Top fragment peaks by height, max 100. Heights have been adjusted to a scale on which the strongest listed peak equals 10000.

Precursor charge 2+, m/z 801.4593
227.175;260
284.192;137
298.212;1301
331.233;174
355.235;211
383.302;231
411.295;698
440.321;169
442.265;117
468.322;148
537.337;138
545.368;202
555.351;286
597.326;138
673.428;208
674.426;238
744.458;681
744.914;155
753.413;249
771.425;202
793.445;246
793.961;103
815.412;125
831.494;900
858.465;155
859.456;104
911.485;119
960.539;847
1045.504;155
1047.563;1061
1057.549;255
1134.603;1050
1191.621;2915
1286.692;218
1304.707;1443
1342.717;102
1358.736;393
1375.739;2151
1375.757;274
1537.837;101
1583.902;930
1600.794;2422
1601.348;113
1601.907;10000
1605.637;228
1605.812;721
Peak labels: 331.233 = y3+, 545.368 = y4+, 673.428 = y5+, 744.458 = y6+, 831.494 = y7+, 960.539 = y8+, 1047.563 = y9+, 1134.603 = y10+, 1191.621 = y11+, 1304.707 = y12+, 1375.739 = y13+, 744.914 = y14++, 227.175 = b2+, 298.212 = b3+, 411.295 = b4+, 468.322 = b5+, 555.351 = b6+, 771.425 = b8+, 858.465 = b9+, 1057.549 = b11+, 1342.717 = b13+, 1286.692 = y12-H2O+, 1358.736 = y13-NH3+, 537.337 = b6-H2O+, 753.413 = b8-H2O+, 911.485 = b10-H2O+, 383.302 = a4+, 440.321 = a5+, 1601.907 = precursor+, 355.235 = internal IAIG
Possible sequences:
* LIAIGSSESAQK(+86.04)ALK (prob. 90%)
Modifications: hydroxyisobutyrylation on K12
Chemical formula: C70H124N18O24
Calculated monoisotopic mass: 1600.9036 Da
Precursor error: +0.3 ppm
Matched intensity: 81%
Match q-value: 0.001
Protein: N(G),N(G)-dimethylarginine dimethylaminohydrolase 1 (Ddah1, Q9CWS0)
Residues: 185-199
Measured neutral mass: 1600.904 Da
Cleavage: one end was not made by the enzyme

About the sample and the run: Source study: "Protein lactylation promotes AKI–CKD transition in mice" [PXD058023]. Sample: Mus musculus. The digestion used trypsin. These spectra were measured on timsTOF Pro. Fragment peaks have been charge-reduced to 1+ wherever their charge could be determined.